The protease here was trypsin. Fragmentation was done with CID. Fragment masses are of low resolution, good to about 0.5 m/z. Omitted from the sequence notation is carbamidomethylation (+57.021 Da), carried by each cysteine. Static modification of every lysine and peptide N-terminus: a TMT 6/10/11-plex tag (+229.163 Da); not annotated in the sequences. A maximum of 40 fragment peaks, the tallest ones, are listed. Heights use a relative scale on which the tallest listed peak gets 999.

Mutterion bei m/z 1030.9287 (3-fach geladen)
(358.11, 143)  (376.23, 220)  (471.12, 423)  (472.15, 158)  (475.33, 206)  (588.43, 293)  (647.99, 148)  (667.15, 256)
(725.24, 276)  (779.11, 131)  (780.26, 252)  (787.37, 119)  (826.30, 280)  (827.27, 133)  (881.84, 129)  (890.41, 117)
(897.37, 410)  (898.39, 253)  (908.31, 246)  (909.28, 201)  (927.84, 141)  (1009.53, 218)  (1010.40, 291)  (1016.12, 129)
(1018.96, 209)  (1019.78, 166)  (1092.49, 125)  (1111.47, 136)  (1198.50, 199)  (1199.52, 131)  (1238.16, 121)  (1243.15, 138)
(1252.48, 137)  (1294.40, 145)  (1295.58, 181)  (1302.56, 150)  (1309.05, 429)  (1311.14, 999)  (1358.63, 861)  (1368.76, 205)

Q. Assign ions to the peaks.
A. 376.23 -> y1 | 475.33 -> y2 | 588.43 -> y3 | 725.24 -> y4 | 826.30 -> y5 | 897.37 -> y6 | 1010.40 -> y7 | 1111.47 -> y8 | 1198.50 -> y9 | 1368.76 -> y11 | 927.84 -> y16^2+ | 1092.49 -> y19^2+ | 1311.14 -> y23^2+ | 471.12 -> b2 | 667.15 -> b4 | 780.26 -> b5 | 908.31 -> b6 | 1009.53 -> b7 | 1294.40 -> b10 | 1252.48 -> b22^2+ | 1309.05 -> b23^2+ | 1358.63 -> b24^2+ | 787.37 -> b13-18^2+ | 1243.15 -> b22-18^2+ | 358.11 -> b1 or y1-18 | 890.41 -> b15^2+ or b6-18 | 472.15 -> b2 13C | 827.27 -> y5 13C | 898.39 -> y6 13C | 1199.52 -> y9 13C

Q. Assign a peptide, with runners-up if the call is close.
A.
  QIPVLQTNNGPSLMGLSTIATHLVK | very strong, 99%

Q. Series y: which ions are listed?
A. y1, y2, y3, y4, y5, y6, y7, y8, y9, y11, y16, y19 and y23.

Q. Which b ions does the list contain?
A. b2, b4, b5, b6, b7, b10, b22, b23 and b24.

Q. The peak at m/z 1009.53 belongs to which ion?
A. mz=1009.53; ion=b7; description=the first 7 residues (QIPVLQT), charge 1+